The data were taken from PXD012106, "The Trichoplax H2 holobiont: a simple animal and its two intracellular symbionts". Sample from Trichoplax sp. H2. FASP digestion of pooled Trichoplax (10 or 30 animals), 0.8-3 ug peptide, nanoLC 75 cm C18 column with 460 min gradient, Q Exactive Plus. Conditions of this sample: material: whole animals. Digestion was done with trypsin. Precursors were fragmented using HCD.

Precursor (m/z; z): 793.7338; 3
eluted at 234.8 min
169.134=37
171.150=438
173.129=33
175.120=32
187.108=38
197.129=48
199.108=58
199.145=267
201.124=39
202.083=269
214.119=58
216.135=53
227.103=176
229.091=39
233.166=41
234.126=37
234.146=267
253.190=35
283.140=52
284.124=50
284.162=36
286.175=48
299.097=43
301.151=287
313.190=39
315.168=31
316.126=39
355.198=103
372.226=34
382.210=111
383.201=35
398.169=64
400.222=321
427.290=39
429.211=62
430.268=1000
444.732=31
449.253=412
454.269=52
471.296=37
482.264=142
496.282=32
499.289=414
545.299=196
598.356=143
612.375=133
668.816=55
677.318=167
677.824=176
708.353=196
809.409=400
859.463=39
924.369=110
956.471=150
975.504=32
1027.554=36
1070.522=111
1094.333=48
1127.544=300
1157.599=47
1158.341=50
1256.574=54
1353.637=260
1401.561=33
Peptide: VVSNVVLSNNPEGNFTYDPVSK, probability 99%
Modifications: none
Precursor error: +1.7 ppm
Bond coverage: 15 of 21
Precursor neutral mass: 2378.180 Da
Ions assigned: 169.134 (int PV-CO) | 171.150 (a2) | 173.129 (int LS-CO) | 187.108 (int VS) | 197.129 (int PV) | 199.108 (int PE-CO) | 199.145 (b2) | 201.124 (int LS) | 202.083 (int SN) | 214.119 (int NV) | 216.135 (y2-H2O) | 227.103 (int PE) | 234.146 (y2) | 283.140 (int VSN-H2O) | 284.124 (int PEG) | 284.162 (int PVS) | 286.175 (b3) | 301.151 (int VSN) | 313.190 (int NVV) | 315.168 (int LSN) | 316.126 (int SNN) | 372.226 (a4) | 382.210 (b4-H2O) | 398.169 (int NPEG) | 400.222 (b4) | 429.211 (int LSNN) | 430.268 (y4) | 471.296 (a5) | 482.264 (b5-NH3) | 499.289 (b5) | 545.299 (y5) | 598.356 (b6) | 668.816 (y12-NH3^2) | 677.318 (y12^2) | 677.824 (y12^2 iso1) | 708.353 (y6) | 809.409 (y7) | 956.471 (y8) | 1070.522 (y9) | 1127.544 (y10) | 1256.574 (y11) | 1353.637 (y12)